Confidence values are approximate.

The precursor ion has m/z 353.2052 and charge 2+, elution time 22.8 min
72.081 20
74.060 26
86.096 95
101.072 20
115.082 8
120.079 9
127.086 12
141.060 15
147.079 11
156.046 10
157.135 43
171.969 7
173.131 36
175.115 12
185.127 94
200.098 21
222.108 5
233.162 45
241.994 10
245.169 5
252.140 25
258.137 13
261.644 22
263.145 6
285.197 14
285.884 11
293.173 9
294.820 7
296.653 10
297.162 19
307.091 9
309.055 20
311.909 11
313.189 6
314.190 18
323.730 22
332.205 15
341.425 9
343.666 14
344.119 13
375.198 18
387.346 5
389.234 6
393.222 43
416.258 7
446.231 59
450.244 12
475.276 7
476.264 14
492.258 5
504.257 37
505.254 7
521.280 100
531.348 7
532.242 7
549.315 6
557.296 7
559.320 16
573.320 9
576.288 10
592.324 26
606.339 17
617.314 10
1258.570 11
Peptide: IAGAFAR (confidence 75%); something unlisted (confidence 25%)
Neutral mass: 704.396 Da
Marked peaks:
* 521.280 = y5
* 86.096 = imm L/I
* 185.127 = b2
* 393.222 = y3
* 157.135 = a2
* 504.257 = y5-NH3
* 592.324 = y6
* 175.115 = y1
* 120.079 = imm F
* 313.189 = b4

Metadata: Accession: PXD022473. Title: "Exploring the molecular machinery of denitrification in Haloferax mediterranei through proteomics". The biological source of the sample is Haloferax mediterranei ATCC 33500. Peptides were produced with trypsin as the protease. Fragmented using CID.